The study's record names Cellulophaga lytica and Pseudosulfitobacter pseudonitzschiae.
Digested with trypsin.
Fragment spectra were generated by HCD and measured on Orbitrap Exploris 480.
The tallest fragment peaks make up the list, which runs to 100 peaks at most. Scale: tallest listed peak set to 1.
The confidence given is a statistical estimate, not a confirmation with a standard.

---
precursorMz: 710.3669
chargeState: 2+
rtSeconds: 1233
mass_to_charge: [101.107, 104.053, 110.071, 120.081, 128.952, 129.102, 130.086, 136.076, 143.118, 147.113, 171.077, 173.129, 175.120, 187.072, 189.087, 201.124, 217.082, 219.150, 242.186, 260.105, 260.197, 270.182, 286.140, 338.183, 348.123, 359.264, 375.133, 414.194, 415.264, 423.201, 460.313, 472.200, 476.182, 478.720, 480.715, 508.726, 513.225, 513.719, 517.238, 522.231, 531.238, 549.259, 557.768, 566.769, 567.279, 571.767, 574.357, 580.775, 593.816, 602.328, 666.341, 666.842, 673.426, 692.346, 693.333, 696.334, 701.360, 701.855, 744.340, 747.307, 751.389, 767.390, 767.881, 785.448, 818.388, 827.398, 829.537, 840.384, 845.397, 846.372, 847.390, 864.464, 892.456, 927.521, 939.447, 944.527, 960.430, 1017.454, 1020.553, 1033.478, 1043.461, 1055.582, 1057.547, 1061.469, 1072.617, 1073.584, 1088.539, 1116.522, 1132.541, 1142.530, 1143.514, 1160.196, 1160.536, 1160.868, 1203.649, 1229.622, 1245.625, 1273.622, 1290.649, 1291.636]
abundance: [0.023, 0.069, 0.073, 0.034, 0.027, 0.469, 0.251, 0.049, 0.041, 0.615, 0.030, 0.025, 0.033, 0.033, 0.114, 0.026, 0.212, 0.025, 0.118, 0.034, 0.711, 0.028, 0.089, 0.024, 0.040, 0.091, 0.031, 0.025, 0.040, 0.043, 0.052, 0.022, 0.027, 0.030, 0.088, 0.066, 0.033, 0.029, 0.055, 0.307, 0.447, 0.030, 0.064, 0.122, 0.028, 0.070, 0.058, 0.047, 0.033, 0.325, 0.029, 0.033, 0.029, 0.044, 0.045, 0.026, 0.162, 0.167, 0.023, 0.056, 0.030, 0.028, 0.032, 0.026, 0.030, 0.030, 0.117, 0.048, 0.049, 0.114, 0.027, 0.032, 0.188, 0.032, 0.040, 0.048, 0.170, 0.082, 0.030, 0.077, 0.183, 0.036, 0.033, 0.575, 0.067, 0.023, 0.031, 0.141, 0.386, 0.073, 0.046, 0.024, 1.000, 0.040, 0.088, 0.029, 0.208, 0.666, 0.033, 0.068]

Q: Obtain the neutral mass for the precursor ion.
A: 1418.719 Da [(m/z − 1.00728) × 2].

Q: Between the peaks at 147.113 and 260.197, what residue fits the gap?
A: A difference of 113.084 is observed; it matches leucine or isoleucine (L/I), residue mass 113.084.

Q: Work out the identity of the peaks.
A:
y1: 147.11
y2: 260.20
y3: 359.26
y4: 460.31
y5: 574.36
y6: 673.43
y7: 829.54
y7++: 415.26
y9: 1072.62
y10: 1203.65
y10++: 602.33
y11++: 666.84
b2: 217.08
b3: 348.12
b4: 476.18
b6: 747.31
b7: 846.37
b8: 960.43
b8++: 480.72
b9: 1061.47
b9++: 531.24
b10: 1160.54
b10++: 580.78
b11: 1273.62
y1-H2O: 129.10
y1-NH3: 130.09
y2-H2O: 242.19
y8-NH3: 927.52
y9-NH3: 1055.58
y10-NH3++: 593.82
b8-NH3++: 472.20
b9-H2O: 1043.46
b9-H2O++: 522.23
b10-H2O: 1142.53
b10-NH3: 1143.51
b10-H2O++: 571.77
a2: 189.09
a7: 818.39
a9: 1033.48
a10: 1132.54
a11: 1245.63
precursor-H2O++: 701.36
precursor-NH3++: 701.86
int(TV-CO): 173.13
int(TV): 201.12
int(MQ): 260.11
int(MQD): 375.13
immonium K: 101.11
immonium M: 104.05

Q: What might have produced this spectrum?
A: SEMQDRVNTVLK (prob. 99%)

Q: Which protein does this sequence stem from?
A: Sulfate-transporting ATPase (Celly_2078, F0REC4, Cellulophaga lytica), residues 112 to 123.